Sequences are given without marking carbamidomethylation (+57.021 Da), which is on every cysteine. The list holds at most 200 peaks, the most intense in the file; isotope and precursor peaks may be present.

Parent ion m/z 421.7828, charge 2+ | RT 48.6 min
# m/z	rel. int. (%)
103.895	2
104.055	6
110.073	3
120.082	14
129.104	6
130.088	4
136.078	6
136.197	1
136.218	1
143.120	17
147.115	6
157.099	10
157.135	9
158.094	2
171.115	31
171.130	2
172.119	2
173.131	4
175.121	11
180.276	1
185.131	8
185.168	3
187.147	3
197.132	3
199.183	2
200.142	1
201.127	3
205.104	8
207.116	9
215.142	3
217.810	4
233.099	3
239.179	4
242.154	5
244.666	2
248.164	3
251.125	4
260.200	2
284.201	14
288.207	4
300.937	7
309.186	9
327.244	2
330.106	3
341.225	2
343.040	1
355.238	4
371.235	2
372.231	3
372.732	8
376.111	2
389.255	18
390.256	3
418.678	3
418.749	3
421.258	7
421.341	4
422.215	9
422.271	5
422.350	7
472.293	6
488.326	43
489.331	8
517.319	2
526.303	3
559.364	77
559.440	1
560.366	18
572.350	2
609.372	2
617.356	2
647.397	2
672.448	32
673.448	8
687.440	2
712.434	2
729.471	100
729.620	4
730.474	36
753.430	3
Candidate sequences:
1) IGLAVTLR (0.99)
Modifications: none
Precursor mass error: +14.8 ppm
Explained intensity: 70%
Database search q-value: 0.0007
Observed mass: 841.551 Da
Residues whose order the peaks leave open: none
Assignments:
  143.120 a2
  157.135 internal LA-CO
  158.094 y1-NH3
  171.115 b2
  172.119 b2 M+1
  173.131 internal VT-CO
  175.121 y1
  185.131 internal LA
  187.147 internal TL-CO
  197.132 internal TL-H2O
  201.127 internal VT
  215.142 internal TL
  242.154 internal GLA
  244.666 y4(2+)
  284.201 b3
  288.207 y2
  327.244 a4
  341.225 internal GLAV
  355.238 b4
  372.231 y3-NH3
  389.255 y3
  390.256 y3 M+1
  488.326 y4
  489.331 y4 M+1
  559.364 y5
  560.366 y5 M+1
  672.448 y6
  673.448 y6 M+1
  729.471 y7
  730.474 y7 M+1

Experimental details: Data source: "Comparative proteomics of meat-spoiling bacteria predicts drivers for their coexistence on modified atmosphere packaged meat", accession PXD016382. Proteolysis was carried out with trypsin. Spectra were acquired by HCD fragmentation; the instrument was Q Exactive HF-X.